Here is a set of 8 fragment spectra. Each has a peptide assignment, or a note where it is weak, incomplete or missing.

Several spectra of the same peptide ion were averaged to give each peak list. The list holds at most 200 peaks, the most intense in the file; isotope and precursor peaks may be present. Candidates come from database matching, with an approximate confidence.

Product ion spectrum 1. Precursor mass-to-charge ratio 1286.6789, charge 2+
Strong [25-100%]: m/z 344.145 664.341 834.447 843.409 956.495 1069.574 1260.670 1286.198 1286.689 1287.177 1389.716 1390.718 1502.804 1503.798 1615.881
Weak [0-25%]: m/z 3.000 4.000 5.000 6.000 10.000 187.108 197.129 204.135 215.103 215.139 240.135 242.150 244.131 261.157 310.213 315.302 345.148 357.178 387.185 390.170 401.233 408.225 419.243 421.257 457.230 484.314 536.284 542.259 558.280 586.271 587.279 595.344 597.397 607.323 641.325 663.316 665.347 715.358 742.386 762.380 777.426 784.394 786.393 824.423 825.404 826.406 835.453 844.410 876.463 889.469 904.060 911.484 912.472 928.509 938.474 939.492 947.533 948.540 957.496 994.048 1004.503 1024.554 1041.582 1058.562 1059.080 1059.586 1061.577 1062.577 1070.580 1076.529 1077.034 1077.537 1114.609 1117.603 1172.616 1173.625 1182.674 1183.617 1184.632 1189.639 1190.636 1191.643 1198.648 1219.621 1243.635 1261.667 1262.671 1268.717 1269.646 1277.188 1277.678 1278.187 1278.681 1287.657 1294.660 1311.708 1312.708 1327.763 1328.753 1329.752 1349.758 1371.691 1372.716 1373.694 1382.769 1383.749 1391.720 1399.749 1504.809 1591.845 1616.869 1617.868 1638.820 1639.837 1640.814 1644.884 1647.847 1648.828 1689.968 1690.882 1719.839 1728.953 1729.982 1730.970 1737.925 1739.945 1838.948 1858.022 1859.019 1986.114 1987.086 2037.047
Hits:
- DVELEKELLIEAQN[Deamidated]LGLGAQFGGK, 85%
- DVELEKELLIEAQ[Deamidated]NLGLGAQFGGK, 15%
These differ only in where the modification sits.
Formula: C114H186N28O39
Peak labels for the first candidate:
* 204.14 = y2 +GK
* 261.16 = y3 +G
* 408.23 = y4 +F
* 536.28 = y5 +Q
* 607.32 = y6 +A
* 664.34 = y7 +G
* 777.43 = y8 +L
* 834.45 = y9 +G
* 947.53 = y10 +L
* 1987.09 = y19
* 994.05 = y19++
* 1058.56 = y20++ +E
* 215.10 = b2 +DV
* 344.15 = b3 +E
* 457.23 = b4 +L
* 586.27 = b5 +E
* 843.41 = b7 +KE
* 956.50 = b8 +L
* 1069.57 = b9 +L
* 1182.67 = b10 +I
* 1311.71 = b11 +E
* 244.13 = y3-NH3
* 825.40 = b7-H2O
* 938.47 = b8-H2O
* 889.47 = b16-H2O++
* 187.11 = a2
* 558.28 = a5
* 928.51 = a8
* 1041.58 = a9
* 1277.68 = precursor-H2O++
* 1286.69 = precursor++
* 242.15 = int(LGA)
* 357.18 = int(QN[Deamidated]L)
* 387.19 = int(EKE)
* 484.31 = int(KELL)
* 345.15 = b3 13C
* 587.28 = b5 13C
* 665.35 = y7 13C
* 826.41 = b7-H2O 13C
* 835.45 = y9 13C
* 844.41 = b7 13C
* 939.49 = b8-H2O 13C
* 948.54 = y10 13C
* 957.50 = b8 13C
* 1059.08 = y20++ 13C
* 1059.59 = y20++ 13C2
* 1070.58 = b9 13C
* 1278.19 = precursor-H2O++ 13C
* 1278.68 = precursor-H2O++ 13C2
* 1287.18 = precursor++ 13C
* 1287.66 = precursor++ 13C2
* 1312.71 = b11 13C

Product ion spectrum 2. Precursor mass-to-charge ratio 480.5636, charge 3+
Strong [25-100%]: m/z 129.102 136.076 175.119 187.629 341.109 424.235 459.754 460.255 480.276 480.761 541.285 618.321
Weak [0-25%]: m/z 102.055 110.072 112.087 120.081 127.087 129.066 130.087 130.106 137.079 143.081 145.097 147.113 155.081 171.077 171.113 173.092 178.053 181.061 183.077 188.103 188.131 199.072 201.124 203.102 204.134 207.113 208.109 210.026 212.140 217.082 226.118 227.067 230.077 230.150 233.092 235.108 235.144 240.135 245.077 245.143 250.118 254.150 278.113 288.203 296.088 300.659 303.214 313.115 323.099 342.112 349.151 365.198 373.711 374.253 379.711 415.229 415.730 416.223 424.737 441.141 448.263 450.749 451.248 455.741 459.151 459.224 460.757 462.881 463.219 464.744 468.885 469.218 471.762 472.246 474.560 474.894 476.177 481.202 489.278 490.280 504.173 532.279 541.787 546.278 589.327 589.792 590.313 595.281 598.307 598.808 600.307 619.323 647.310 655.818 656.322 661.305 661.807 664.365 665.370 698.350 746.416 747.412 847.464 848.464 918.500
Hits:
- EDNYATKEDAKR, 99%
Formula: C59H94N18O24
Peak labels:
* 175.12 = y1 +R
* 303.21 = y2 +K
* 374.25 = y3 +A
* 187.63 = y3++
* 489.28 = y4 +D
* 245.14 = y4++
* 618.32 = y5 +E
* 746.42 = y6 +K
* 373.71 = y6++
* 847.46 = y7 +T
* 424.24 = y7++
* 918.50 = y8 +A
* 459.75 = y8++
* 541.29 = y9++ +Y
* 598.31 = y10++ +N
* 655.82 = y11++ +D
* 245.08 = b2 +ED
* 472.25 = y4-NH3
* 600.31 = y5-H2O
* 300.66 = y5-H2O++
* 365.20 = y6-NH3++
* 415.23 = y7-H2O++
* 450.75 = y8-H2O++
* 532.28 = y9-H2O++
* 589.79 = y10-NH3++
* 647.31 = y11-NH3++
* 227.07 = b2-H2O
* 341.11 = b3-H2O
* 504.17 = b4-H2O
* 102.06 = a1
* 217.08 = a2
* 474.56 = precursor-H2O+++
* 145.10 = int(AT-CO)
* 155.08 = int(AT-H2O)
* 173.09 = int(AT)
* 207.11 = int(YA-CO)
* 212.14 = int(TK-H2O)
* 230.08 = int(DN)
* 230.15 = int(TK)
* 235.11 = int(YA)
* 250.12 = int(NY-CO)
* 278.11 = int(NY)
* 349.15 = int(NYA)
* 112.09 = imm R-NH3
* 136.08 = imm Y
* 137.08 = imm Y 13C
* 188.13 = y3++ 13C
* 342.11 = b3-H2O 13C
* 415.73 = y7-H2O++ 13C
* 424.74 = y7++ 13C
* 451.25 = y8-H2O++ 13C
* 460.26 = y8++ 13C
* 460.76 = y8++ 13C2
* 474.89 = precursor-H2O+++ 13C
* 490.28 = y4 13C
* 541.79 = y9++ 13C
* 598.81 = y10++ 13C
* 619.32 = y5 13C
* 656.32 = y11++ 13C
* 747.41 = y6 13C
* 848.46 = y7 13C

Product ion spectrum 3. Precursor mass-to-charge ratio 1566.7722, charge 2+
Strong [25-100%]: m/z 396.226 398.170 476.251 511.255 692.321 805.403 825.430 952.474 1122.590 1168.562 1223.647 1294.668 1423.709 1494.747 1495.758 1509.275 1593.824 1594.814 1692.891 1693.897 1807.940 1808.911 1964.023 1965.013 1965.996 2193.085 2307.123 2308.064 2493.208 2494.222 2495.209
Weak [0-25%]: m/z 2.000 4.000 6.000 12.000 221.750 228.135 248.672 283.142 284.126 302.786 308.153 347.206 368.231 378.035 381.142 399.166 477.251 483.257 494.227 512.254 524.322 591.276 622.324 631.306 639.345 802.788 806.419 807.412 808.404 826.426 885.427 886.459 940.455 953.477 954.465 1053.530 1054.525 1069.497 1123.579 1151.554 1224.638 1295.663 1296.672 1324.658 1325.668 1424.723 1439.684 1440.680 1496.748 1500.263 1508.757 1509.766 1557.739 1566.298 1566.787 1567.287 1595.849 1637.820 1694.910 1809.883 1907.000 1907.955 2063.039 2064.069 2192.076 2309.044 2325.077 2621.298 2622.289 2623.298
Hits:
- DPAN[Deamidated]LKWDEVGVDVVAEATGLFLTDETAR, 99%
Formula: C138H214N34O49
Peak labels:
* 347.21 = y3 +TAR
* 476.25 = y4 +E
* 591.28 = y5 +D
* 692.32 = y6 +T
* 805.40 = y7 +L
* 952.47 = y8 +F
* 1122.59 = y10 +GL
* 1223.65 = y11 +T
* 1294.67 = y12 +A
* 1423.71 = y13 +E
* 1494.75 = y14 +A
* 1593.82 = y15 +V
* 1692.89 = y16 +V
* 1807.94 = y17 +D
* 1907.00 = y18 +V
* 1964.02 = y19 +G
* 2063.04 = y20 +V
* 2192.08 = y21 +E
* 2307.12 = y22 +D
* 2493.21 = y23 +W
* 2621.30 = y24 +K
* 284.13 = b3 +DPA
* 399.17 = b4 +N[Deamidated]
* 1440.68 = b13
* 1500.26 = y28-H2O++
* 381.14 = b4-H2O
* 494.23 = b5-H2O
* 622.32 = b6-H2O
* 808.40 = b7-H2O
* 1151.55 = b10-H2O
* 1557.74 = precursor-H2O++
* 1566.79 = precursor++
* 477.25 = y4 13C
* 806.42 = y7 13C
* 953.48 = y8 13C
* 954.47 = y8 13C2
* 1123.58 = y10 13C
* 1224.64 = y11 13C
* 1295.66 = y12 13C
* 1296.67 = y12 13C2
* 1424.72 = y13 13C
* 1495.76 = y14 13C
* 1496.75 = y14 13C2
* 1567.29 = precursor++ 13C
* 1594.81 = y15 13C
* 1693.90 = y16 13C
* 1694.91 = y16 13C2
* 1965.01 = y19 13C
* 1966.00 = y19 13C2
* 2064.07 = y20 13C
* 2193.09 = y21 13C
* 2494.22 = y23 13C
* 2495.21 = y23 13C2
* 2622.29 = y24 13C
* 2623.30 = y24 13C2

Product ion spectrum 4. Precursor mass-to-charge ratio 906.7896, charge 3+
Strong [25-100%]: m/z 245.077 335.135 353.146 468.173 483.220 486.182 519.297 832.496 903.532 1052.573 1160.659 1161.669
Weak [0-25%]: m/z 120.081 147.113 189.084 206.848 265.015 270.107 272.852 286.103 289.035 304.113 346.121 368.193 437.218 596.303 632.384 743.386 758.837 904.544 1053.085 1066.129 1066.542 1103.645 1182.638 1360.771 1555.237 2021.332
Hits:
- E[Glu->pyro-Glu]ASTDEPGVN[Deamidated]DLFTVGTVASILQMLK, 90%
Formula: C119H192N28O42S
Peak labels:
* 147.11 = y1 +K
* 519.30 = y4 +QML
* 632.38 = y5 +L
* 832.50 = y7 +SI
* 903.53 = y8 +A
* 1103.65 = y10 +TV
* 1160.66 = y11 +G
* 1360.77 = y13 +TV
* 1052.57 = y20++
* 270.11 = b3 +E[Glu->pyro-Glu]AS
* 486.18 = b5 +TD
* 353.15 = b4-H2O
* 468.17 = b5-H2O
* 189.08 = int(ST)
* 245.08 = int(DE)
* 286.10 = int(STD-H2O)
* 304.11 = int(STD)
* 346.12 = int(TDE)
* 120.08 = imm F
* 904.54 = y8 13C
* 1053.09 = y20++ 13C
* 1161.67 = y11 13C

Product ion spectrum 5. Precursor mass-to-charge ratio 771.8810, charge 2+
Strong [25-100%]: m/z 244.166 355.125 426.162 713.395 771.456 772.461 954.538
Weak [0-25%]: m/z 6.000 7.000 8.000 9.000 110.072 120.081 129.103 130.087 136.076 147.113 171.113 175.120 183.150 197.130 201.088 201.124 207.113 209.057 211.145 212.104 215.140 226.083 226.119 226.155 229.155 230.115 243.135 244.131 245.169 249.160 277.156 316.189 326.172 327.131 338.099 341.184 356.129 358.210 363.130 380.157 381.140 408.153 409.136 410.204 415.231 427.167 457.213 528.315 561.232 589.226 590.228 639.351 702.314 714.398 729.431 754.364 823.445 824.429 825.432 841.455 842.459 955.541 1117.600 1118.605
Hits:
- E[Glu->pyro-Glu]NEAYLQGQLGNPK, 99%
Formula: C67H103N19O23
Peak labels:
* 147.11 = y1 +K
* 244.17 = y2 +P
* 358.21 = y3 +N
* 415.23 = y4 +G
* 528.32 = y5 +L
* 713.40 = y7 +GQ
* 841.46 = y8 +Q
* 954.54 = y9 +L
* 1117.60 = y10 +Y
* 226.08 = b2 +E[Glu->pyro-Glu]N
* 355.13 = b3 +E
* 426.16 = b4 +A
* 589.23 = b5 +Y
* 702.31 = b6 +L
* 129.10 = y1-H2O
* 130.09 = y1-NH3
* 226.16 = y2-H2O
* 341.18 = y3-NH3
* 639.35 = y6-NH3
* 824.43 = y8-NH3
* 209.06 = b2-NH3
* 338.10 = b3-NH3
* 408.15 = b4-H2O
* 409.14 = b4-NH3
* 327.13 = a3
* 561.23 = a5
* 171.11 = int(LG)
* 201.09 = int(EA)
* 212.10 = int(NP)
* 249.16 = int(YL-CO)
* 277.16 = int(YL)
* 136.08 = imm Y
* 245.17 = y2 13C
* 356.13 = b3 13C
* 427.17 = b4 13C
* 590.23 = b5 13C
* 714.40 = y7 13C
* 825.43 = y8-NH3 13C
* 842.46 = y8 13C
* 955.54 = y9 13C
* 1118.61 = y10 13C

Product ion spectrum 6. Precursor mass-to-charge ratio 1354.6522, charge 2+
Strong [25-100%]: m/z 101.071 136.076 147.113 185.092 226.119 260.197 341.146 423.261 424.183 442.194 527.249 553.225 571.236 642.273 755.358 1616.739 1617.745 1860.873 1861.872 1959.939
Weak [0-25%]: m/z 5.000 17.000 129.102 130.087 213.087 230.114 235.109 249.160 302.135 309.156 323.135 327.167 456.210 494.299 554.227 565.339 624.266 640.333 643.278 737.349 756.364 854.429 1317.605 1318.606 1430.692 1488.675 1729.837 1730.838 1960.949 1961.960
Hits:
- DPQTEAIVM[Oxidation]IGEIGGSAEEEAAAYIK, 90%
Formula: C116H186N28O44S
Peak labels:
* 147.11 = y1 +K
* 260.20 = y2 +I
* 423.26 = y3 +Y
* 494.30 = y4 +A
* 565.34 = y5 +A
* 213.09 = b2 +DP
* 341.15 = b3 +Q
* 442.19 = b4 +T
* 571.24 = b5 +E
* 642.27 = b6 +A
* 755.36 = b7 +I
* 854.43 = b8 +V
* 129.10 = y1-H2O
* 130.09 = y1-NH3
* 323.14 = b3-H2O
* 424.18 = b4-H2O
* 553.23 = b5-H2O
* 624.27 = b6-H2O
* 737.35 = b7-H2O
* 185.09 = a2
* 226.12 = int(PQ)
* 230.11 = int(QT)
* 235.11 = int(AY)
* 302.14 = int(TEA)
* 309.16 = int(PQT-H2O)
* 327.17 = int(PQT)
* 456.21 = int(PQTE)
* 527.25 = int(PQTEA)
* 640.33 = int(PQTEAI)
* 101.07 = imm Q
* 136.08 = imm Y
* 554.23 = b5-H2O 13C
* 643.28 = b6 13C
* 756.36 = b7 13C

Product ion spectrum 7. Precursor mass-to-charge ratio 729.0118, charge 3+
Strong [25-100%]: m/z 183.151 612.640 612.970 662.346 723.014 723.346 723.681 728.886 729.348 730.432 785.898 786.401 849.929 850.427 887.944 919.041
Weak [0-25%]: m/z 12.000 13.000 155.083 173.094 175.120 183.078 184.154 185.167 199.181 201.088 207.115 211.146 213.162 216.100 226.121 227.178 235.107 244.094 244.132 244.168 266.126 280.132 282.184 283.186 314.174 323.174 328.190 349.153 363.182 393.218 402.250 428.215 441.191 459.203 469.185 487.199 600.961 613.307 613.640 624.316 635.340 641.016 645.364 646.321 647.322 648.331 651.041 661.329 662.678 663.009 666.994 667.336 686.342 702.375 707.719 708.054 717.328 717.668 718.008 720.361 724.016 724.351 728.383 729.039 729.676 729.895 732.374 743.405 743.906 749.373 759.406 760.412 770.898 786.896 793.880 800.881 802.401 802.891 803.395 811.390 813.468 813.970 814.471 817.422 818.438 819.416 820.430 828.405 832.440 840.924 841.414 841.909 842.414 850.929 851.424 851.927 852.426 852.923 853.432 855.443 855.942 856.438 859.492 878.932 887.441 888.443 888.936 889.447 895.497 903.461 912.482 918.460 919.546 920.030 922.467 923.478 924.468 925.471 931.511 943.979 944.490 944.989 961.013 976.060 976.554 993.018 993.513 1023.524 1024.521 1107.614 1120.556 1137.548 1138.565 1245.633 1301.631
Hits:
- EGYHQDWNTLIYNYGRR, 90%
Formula: C98H137N29O29
Peak labels:
* 175.12 = y1 +R
* 828.41 = y6
* 635.34 = y10++
* 785.90 = y12++ +DW
* 849.93 = y13++ +Q
* 918.46 = y14++ +H
* 612.64 = y14+++
* 666.99 = y15+++ +Y
* 487.20 = b4
* 811.39 = y6-NH3
* 924.47 = y7-NH3
* 840.92 = y13-H2O++
* 841.41 = y13-NH3++
* 469.19 = b4-H2O
* 459.20 = a4
* 723.01 = precursor-H2O+++
* 612.97 = y14+++ 13C
* 613.31 = y14+++ 13C2
* 613.64 = y14+++ 13C3
* 667.34 = y15+++ 13C
* 723.35 = precursor-H2O+++ 13C
* 723.68 = precursor-H2O+++ 13C2
* 724.02 = precursor-H2O+++ 13C3
* 786.40 = y12++ 13C
* 786.90 = y12++ 13C2
* 841.91 = y13-NH3++ 13C
* 842.41 = y13-NH3++ 13C2
* 850.43 = y13++ 13C
* 850.93 = y13++ 13C2
* 851.42 = y13++ 13C3
* 925.47 = y7-NH3 13C

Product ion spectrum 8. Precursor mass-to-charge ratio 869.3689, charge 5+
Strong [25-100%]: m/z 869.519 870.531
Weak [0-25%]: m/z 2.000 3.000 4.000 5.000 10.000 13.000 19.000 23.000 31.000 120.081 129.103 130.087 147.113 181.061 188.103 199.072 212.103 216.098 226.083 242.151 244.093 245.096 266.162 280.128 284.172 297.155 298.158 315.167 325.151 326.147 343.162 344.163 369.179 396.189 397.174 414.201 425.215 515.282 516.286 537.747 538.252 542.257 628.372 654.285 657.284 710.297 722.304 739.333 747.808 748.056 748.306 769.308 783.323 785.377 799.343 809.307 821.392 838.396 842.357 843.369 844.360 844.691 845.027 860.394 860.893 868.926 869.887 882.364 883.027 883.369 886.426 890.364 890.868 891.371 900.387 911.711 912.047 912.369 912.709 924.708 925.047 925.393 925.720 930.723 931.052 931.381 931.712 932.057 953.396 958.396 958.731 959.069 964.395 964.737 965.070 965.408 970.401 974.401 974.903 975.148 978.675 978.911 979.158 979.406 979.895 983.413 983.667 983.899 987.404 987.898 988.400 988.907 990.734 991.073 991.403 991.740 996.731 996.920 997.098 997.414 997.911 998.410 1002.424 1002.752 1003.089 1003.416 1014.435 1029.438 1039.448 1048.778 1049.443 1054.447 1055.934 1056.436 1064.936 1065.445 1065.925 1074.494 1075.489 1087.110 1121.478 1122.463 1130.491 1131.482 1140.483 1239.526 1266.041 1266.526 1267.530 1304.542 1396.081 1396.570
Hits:
- ENVAPNNVDNN[Deamidated]GVNTGSDGTMLHPDGSSMNNDGMTKDEEHK, 75%
- ENVAPNNVDN[Deamidated]NGVNTGSDGTMLHPDGSSMNNDGMTKDEEHK, 10%
- ENVAPNNVDNNGVN[Deamidated]TGSDGTMLHPDGSSMNNDGMTKDEEHK, 5%
- ENVAPNNVDNNGVNTGSDGTMLHPDGSSMNN[Deamidated]DGMTKDEEHK, 5%
These differ only in where the modification sits.
Peak labels for the first candidate:
* 147.11 = y1 +K
* 284.17 = y2 +H
* 542.26 = y4 +EE
* 657.28 = y5 +D
* 785.38 = y6 +K
* 886.43 = y7 +T
* 1074.49 = y9 +GM
* 537.75 = y9++
* 397.17 = y10+++ +D
* 890.36 = y16++
* 1064.94 = y19++ +HPD
* 710.30 = y19+++
* 1121.48 = y20++ +L
* 1266.04 = y23++ +GTM
* 844.36 = y23+++
* 911.71 = y25+++ +SD
* 930.72 = y26+++ +G
* 964.40 = y27+++ +T
* 1002.42 = y28+++ +N
* 1054.45 = y30+++ +GV
* 244.09 = b2 +EN
* 343.16 = b3 +V
* 414.20 = b4 +A
* 739.33 = b7 +PNN
* 838.40 = b8 +V
* 1239.53 = b12
* 129.10 = y1-H2O
* 130.09 = y1-NH3
* 266.16 = y2-H2O
* 987.40 = y18-H2O++
* 1055.93 = y19-H2O++
* 226.08 = b2-H2O
* 325.15 = b3-H2O
* 396.19 = b4-H2O
* 722.30 = b7-NH3
* 821.39 = b8-NH3
* 216.10 = a2
* 315.17 = a3
* 212.10 = int(PN)
* 326.15 = int(PNN)
* 425.22 = int(PNNV)
* 654.29 = int(PNNVDN)
* 245.10 = b2 13C
* 344.16 = b3 13C
* 538.25 = y9++ 13C
* 844.69 = y23+++ 13C
* 845.03 = y23+++ 13C2
* 890.87 = y16++ 13C
* 891.37 = y16++ 13C2
* 912.05 = y25+++ 13C
* 912.37 = y25+++ 13C2
* 912.71 = y25+++ 13C3
* 931.05 = y26+++ 13C
* 931.38 = y26+++ 13C2
* 931.71 = y26+++ 13C3
* 964.74 = y27+++ 13C
* 965.07 = y27+++ 13C2
* 965.41 = y27+++ 13C3
* 987.90 = y18-H2O++ 13C
* 988.40 = y18-H2O++ 13C2
* 988.91 = y18-H2O++ 13C3
* 1002.75 = y28+++ 13C
* 1003.09 = y28+++ 13C2
* 1003.42 = y28+++ 13C3
* 1056.44 = y19-H2O++ 13C
* 1065.45 = y19++ 13C
* 1075.49 = y9 13C
* 1266.53 = y23++ 13C

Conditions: Sample from Escherichia coli. Tandem mass spectra were obtained by HCD.